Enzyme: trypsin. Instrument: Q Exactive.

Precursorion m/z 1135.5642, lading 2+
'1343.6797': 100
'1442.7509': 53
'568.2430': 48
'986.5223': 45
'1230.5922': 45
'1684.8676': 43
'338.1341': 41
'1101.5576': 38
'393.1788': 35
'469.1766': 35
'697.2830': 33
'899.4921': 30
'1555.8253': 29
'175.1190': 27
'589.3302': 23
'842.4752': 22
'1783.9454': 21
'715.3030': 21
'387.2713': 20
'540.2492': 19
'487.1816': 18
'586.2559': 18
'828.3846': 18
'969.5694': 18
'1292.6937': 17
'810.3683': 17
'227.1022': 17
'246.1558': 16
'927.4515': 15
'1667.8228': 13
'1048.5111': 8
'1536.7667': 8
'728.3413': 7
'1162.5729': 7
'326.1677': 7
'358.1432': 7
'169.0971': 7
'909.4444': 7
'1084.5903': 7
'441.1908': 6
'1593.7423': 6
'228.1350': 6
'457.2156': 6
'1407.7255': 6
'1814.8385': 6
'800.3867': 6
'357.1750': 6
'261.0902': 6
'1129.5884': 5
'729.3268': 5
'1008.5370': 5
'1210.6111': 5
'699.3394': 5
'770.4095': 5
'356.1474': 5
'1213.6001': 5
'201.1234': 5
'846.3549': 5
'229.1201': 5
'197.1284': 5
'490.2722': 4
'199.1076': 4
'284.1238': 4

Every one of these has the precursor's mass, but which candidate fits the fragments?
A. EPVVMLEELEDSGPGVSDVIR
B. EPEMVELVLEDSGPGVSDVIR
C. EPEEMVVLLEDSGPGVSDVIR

B = EPEMVELVLEDSGPGVSDVIR.

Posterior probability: 99%
Fragment assignments:
y13	1343.6797
y14	1442.7509
b5-18	568.2430
y10	986.5223
y12	1230.5922
y16	1684.8676
b3-18	338.1341
y11	1101.5576
b4-18	469.1766
b6-18	697.2830
y9	899.4921
y15	1555.8253
y1	175.1190
y5	589.3302
y8	842.4752
y17	1783.9454
b6	715.3030
y3	387.2713
b4	487.1816
b5	586.2559
b7	828.3846
b7-18	810.3683
b2	227.1022
b8	927.4515
y16-17	1667.8228
internal-PEM	358.1432
b8-18	909.4444
a7	800.3867
internal-EM	261.0902
internal-PEMVEL	699.3394
b3	356.1474
internal-VE-28	201.1234
internal-VE	229.1201
a2	199.1076